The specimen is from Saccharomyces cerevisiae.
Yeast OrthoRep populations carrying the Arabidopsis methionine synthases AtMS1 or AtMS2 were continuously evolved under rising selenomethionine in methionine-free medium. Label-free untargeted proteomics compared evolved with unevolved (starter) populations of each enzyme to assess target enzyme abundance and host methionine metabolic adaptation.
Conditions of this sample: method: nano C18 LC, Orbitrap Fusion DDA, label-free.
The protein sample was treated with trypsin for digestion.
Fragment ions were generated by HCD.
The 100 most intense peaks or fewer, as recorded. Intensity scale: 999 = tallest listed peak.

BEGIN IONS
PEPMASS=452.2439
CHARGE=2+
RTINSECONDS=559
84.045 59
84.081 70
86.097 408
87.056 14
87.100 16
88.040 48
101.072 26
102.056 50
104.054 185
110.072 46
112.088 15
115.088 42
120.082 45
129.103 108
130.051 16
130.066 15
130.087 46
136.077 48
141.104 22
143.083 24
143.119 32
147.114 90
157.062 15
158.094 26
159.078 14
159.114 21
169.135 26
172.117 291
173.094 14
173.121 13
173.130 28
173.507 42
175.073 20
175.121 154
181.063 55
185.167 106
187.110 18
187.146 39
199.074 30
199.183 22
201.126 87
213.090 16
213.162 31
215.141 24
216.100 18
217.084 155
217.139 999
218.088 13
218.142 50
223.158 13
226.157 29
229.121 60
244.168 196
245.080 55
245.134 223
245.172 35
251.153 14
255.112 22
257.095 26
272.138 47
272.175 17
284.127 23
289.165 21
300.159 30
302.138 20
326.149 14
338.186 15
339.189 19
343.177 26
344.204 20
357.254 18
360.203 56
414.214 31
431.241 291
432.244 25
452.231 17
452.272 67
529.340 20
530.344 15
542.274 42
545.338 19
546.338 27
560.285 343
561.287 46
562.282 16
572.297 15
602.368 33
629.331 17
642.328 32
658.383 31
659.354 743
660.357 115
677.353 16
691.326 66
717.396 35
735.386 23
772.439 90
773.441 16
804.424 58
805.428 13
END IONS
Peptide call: MIVEAANR - 0.99
Chemical formula: C37H66N12O12S | Calculated mass: 902.4644 Da | Precursor mass error: +9.8 ppm | Bonds covered: 7 of 7 | Source protein: Phosphoribosylaminoimidazole carboxylase (ADE2, P21264) | Position in protein: 17-24 | Precursor neutral mass: 902.473 Da | Residues whose order the peaks leave open: none
Fragment ions: 84.045 (E-H2O immonium) | 86.097 (L/I immonium) | 87.056 (N immonium) | 87.100 (L/I immonium 13C) | 102.056 (E immonium) | 104.054 (M immonium) | 112.088 (R-NH3 immonium) | 115.088 (int. AA-CO) | 143.083 (int. AA) | 158.094 (y1-NH3+) | 175.121 (y1+) | 185.167 (int. IV-CO) | 201.126 (int. VE-CO) | 213.162 (int. IV) | 217.139 (a2+) | 218.142 (a2+ 13C) | 229.121 (int. VE) | 245.134 (b2+) | 272.138 (y2-NH3+) | 289.165 (y2+) | 300.159 (int. VEA) | 343.177 (y3-NH3+) | 344.204 (b3+) | 360.203 (y3+) | 414.214 (y4-NH3+) | 431.241 (y4+) | 432.244 (y4+ 13C) | 542.274 (y5-H2O+) | 560.285 (y5+) | 561.287 (y5+ 13C) | 642.328 (y6-NH3+) | 659.354 (y6+) | 660.357 (y6+ 13C) | 772.439 (y7+) | 773.441 (y7+ 13C)
Probable second peptide in the scan: VSDGSLVAR [z=2] - 187.110 (b2+) | 302.138 (b3+) | 602.368 (y6+) | 717.396 (y7+) | 804.424 (y8+)